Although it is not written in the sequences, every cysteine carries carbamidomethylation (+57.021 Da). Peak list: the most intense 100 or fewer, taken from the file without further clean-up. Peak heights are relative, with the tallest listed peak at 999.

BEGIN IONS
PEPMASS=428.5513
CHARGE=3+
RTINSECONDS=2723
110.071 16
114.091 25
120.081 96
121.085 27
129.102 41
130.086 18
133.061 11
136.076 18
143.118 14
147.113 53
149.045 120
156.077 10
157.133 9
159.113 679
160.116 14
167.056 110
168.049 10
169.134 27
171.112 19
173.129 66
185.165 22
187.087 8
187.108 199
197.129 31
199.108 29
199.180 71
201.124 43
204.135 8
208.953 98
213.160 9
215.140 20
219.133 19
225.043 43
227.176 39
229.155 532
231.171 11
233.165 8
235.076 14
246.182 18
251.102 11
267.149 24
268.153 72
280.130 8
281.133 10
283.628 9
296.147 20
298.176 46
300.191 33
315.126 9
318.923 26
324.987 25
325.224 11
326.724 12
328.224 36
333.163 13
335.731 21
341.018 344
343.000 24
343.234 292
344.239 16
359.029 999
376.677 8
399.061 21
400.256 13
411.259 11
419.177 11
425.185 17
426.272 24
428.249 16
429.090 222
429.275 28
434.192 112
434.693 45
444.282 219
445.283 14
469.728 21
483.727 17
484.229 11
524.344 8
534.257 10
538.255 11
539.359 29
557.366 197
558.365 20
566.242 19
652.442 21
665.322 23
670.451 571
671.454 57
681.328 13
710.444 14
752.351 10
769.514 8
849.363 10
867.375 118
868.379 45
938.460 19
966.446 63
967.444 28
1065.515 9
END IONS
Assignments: 110.071 is H immonium | 120.081 is F immonium | 121.085 is F immonium isotope | 201.124 is y2-18 | 219.133 is y2 | 283.628 is b5^2 | 300.191 is y3-18 | 333.163 is b6^2 | 376.677 is b7^2 | 419.177 is b4 | 425.185 is b8-18^2 | 434.192 is b8^2 | 434.693 is b8^2 isotope | 483.727 is b9^2 | 484.229 is b9^2 isotope | 538.255 is a5 | 566.242 is b5 | 665.322 is b6 | 752.351 is b7 | 849.363 is b8-18 | 867.375 is b8 | 868.379 is b8 isotope | 966.446 is b9 | 967.444 is b9 isotope | 1065.515 is b10
Best match: GHSHFVSDVVIS
Certainty: 0.80
Runners-up: n/a
Precursor neutral mass: 1282.632 Da

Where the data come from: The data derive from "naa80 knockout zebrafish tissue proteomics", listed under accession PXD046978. The sample is from Danio rerio. Tissue lysis in NP-40 buffer, reduction/alkylation, protein aggregation capture on magnetic beads, trypsin/LysC digestion, C18 desalting; nanoLC 50 cm C18, 195 min gradient, Orbitrap Exploris 480 DDA Top15 HCD. Sample details: material: gut; genotype: wild type. Proteins were digested with trypsin. Note that the data were acquired on Orbitrap Exploris 480 with HCD fragmentation.